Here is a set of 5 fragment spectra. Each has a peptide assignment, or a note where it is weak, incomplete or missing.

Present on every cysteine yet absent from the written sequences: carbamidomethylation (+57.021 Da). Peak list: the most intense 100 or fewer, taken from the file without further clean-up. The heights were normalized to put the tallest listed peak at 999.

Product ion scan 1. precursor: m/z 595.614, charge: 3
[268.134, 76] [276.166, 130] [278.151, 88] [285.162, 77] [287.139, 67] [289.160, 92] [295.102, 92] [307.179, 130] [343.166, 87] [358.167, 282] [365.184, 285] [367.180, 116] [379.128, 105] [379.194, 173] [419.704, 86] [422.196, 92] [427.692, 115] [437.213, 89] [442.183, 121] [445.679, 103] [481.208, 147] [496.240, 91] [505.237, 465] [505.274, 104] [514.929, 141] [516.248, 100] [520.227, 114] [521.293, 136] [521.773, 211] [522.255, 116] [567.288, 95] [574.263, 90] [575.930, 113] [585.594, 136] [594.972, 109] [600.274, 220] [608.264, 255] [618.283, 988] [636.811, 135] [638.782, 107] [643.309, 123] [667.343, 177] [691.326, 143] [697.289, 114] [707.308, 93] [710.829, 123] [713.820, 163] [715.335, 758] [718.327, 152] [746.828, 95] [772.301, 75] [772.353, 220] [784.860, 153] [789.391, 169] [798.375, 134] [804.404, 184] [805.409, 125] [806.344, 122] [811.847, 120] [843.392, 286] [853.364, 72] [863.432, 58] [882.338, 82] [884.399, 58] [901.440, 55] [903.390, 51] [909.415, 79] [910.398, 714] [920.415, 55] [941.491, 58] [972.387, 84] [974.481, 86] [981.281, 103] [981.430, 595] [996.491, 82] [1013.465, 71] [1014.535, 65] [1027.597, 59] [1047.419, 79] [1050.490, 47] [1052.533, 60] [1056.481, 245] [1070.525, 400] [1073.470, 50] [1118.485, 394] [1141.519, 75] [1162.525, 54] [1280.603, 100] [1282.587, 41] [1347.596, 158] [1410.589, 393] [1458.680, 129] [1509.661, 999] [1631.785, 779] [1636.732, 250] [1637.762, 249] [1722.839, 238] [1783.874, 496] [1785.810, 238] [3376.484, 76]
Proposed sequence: FKVEYHAGGSTQN(deam)SMK [strong, 90%]; else FKVEYHAGGSTQ(deam)NSMK [very weak, 5%]
The doubt is over which residue is modified.
Assignments under the best match: 1509.66 -> y14; 910.40 -> y9; 981.43 -> y10; 1118.49 -> y11; 1410.59 -> y13; 365.18 -> y3; 608.26 -> y5; 1637.76 -> y15; 804.40 -> b6; 667.34 -> b5; 276.17 -> b2; 805.41 -> b6 13C; 710.83 -> b13++; 697.29 -> y13-NH3++; 746.83 -> y14-NH3++; 278.15 -> y2; 853.36 -> y8

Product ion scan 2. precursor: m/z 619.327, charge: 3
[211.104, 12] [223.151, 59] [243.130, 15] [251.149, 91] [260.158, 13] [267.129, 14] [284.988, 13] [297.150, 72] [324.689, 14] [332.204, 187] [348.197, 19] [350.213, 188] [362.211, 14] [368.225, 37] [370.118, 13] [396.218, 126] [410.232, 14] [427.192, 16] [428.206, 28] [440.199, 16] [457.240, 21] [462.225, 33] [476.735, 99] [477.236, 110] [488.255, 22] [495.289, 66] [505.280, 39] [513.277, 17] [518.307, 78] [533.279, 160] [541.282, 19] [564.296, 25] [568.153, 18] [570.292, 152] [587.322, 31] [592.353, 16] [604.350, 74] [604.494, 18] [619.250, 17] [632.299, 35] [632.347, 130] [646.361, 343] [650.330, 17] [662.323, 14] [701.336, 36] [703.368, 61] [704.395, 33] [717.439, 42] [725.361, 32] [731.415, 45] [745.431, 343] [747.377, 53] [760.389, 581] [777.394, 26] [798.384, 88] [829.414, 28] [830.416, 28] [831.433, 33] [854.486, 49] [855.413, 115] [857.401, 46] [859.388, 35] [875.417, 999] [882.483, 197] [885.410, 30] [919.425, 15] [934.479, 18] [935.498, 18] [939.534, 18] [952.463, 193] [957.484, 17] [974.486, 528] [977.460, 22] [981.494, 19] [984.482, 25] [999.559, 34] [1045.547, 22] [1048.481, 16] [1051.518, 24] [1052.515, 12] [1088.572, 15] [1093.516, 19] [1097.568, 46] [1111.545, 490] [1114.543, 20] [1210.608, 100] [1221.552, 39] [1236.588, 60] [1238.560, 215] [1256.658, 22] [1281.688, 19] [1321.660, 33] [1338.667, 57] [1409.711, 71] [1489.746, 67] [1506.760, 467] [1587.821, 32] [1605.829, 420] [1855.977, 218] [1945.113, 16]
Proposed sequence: HIVPAQVHVN(deam)GGALASER [very strong, 99%]
Assignments: 875.42 -> y9; 760.39 -> y8; 974.49 -> y10; 1111.55 -> y11; 1506.76 -> y15; 1605.83 -> y16; 646.36 -> b6; 745.43 -> b7; 1855.98 -> p; 882.48 -> b8; 350.21 -> b3; 332.20 -> b3-H2O; 533.28 -> internal PAQVH; 632.35 -> internal PAQVHV; 396.22 -> internal VPAQ; 1210.61 -> y12; 251.15 -> b2; 518.31 -> b5; 1409.71 -> y14; 1489.75 -> y15-NH3; 703.37 -> y7; 223.15 -> a2; 1338.67 -> y13; 857.40 -> y9-H2O; 717.44 -> a7; 462.23 -> y4; 1321.66 -> y13-NH3; 1587.82 -> y16-H2O; 1093.52 -> y11-H2O

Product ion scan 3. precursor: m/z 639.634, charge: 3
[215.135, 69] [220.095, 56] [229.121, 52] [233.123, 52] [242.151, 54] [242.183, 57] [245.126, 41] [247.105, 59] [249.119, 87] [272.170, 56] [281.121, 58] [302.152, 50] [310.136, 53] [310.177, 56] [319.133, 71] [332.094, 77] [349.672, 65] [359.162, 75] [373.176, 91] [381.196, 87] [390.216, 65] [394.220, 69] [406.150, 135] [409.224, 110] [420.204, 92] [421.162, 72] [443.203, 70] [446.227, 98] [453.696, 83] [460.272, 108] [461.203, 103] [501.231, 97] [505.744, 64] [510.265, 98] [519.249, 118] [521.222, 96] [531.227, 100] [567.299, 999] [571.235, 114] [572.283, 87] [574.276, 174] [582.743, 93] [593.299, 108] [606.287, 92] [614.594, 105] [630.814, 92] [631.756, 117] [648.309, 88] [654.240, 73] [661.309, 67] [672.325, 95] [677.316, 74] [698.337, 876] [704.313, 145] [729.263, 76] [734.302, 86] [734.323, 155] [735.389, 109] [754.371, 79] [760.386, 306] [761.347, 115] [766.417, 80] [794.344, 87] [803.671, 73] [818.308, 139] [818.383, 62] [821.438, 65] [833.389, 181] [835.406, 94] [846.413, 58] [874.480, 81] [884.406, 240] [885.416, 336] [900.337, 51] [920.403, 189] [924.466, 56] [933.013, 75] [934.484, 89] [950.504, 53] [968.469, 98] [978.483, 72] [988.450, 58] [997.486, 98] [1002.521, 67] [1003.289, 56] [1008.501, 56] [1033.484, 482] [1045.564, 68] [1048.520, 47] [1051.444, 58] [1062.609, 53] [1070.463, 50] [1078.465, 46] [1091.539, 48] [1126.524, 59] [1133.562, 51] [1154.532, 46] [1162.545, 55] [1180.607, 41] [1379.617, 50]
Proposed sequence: SEDKPYAELWMGTHPR [strong, 90%]
Assignments: 567.30 -> y5; 698.34 -> y6; 1033.48 -> b9; 884.41 -> y7; 920.40 -> b8; 704.31 -> b12++; 409.22 -> y3; 461.20 -> internal PYAE; 997.49 -> y8; 672.33 -> y11-NH3++; 349.67 -> y6++; 1126.52 -> y9; 272.17 -> y2

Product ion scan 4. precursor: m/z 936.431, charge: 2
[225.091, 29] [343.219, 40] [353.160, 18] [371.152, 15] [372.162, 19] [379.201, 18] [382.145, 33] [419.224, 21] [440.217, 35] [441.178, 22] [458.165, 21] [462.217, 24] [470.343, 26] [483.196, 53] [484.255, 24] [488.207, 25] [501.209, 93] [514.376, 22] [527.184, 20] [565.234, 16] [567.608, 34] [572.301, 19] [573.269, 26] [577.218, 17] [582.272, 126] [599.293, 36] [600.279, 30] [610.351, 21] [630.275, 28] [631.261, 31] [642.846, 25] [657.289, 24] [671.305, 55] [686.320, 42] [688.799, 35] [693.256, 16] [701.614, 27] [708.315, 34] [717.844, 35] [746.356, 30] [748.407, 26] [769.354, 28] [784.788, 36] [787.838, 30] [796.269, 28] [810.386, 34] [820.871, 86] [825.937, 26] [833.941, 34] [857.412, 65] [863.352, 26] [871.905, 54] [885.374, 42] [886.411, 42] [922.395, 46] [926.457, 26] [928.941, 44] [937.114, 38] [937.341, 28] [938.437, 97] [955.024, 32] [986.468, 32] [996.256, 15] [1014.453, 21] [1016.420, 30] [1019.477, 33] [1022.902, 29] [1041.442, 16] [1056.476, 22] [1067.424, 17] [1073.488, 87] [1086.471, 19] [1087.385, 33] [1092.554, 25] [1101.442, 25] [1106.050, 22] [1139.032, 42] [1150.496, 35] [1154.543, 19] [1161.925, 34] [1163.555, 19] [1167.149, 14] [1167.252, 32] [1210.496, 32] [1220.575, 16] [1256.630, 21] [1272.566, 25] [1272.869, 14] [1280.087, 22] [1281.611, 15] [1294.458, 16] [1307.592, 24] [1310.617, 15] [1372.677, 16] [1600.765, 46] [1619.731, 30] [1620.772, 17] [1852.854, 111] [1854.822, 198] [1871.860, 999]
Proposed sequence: N(deam)HFTVAQSEAFDSVYR [very strong, 98%]
Assignments: 1871.86 -> p; 582.27 -> b5-H2O; 501.21 -> b4; 1073.49 -> y9; 857.41 -> y7; 671.31 -> b6; 483.20 -> b4-H2O; 686.32 -> y12++; 886.41 -> b8; 810.39 -> y14++; 382.15 -> b3-H2O; 986.47 -> y8; 600.28 -> b5; 769.35 -> y6-NH3; 1272.57 -> y11; 1056.48 -> y9-NH3; 1086.47 -> b10; 372.16 -> a3

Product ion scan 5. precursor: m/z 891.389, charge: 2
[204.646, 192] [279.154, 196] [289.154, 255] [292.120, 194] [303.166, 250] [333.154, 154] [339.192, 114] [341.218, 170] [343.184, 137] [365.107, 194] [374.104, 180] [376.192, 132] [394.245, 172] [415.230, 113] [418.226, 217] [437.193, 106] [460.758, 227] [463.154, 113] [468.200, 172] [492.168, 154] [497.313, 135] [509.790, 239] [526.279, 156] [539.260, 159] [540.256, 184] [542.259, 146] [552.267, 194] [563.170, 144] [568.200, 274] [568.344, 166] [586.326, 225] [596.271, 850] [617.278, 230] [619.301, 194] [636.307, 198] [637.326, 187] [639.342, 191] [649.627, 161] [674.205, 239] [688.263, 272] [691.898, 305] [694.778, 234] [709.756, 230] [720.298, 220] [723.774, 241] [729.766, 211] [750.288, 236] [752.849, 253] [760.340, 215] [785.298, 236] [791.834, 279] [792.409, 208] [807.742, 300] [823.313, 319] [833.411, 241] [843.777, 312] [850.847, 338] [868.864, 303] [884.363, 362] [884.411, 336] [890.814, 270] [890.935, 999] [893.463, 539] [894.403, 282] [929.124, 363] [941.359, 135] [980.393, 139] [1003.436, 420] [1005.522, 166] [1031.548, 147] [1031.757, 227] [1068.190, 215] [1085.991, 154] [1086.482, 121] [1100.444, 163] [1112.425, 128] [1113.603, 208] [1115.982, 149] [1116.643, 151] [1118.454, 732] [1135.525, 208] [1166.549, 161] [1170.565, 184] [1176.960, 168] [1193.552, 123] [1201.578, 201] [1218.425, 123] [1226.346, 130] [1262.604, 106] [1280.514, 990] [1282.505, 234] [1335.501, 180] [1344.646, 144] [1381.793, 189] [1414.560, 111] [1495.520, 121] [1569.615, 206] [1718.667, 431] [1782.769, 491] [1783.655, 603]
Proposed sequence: LVAW(diox)YDNEYGYSNR [weak, 40%]
Assignments: 1280.51 -> y10; 596.27 -> y5; 894.40 -> b7; 785.30 -> y12++; 1569.62 -> y12; 1100.44 -> y9-NH3; 539.26 -> y4; 376.19 -> y3

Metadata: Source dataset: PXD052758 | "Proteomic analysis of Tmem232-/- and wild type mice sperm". The biological material was derived from Mus musculus. The protease here was trypsin. Run on timsTOF Pro. Multiply charged fragments may be listed at their singly charged m/z, since the data were charge-deconvoluted.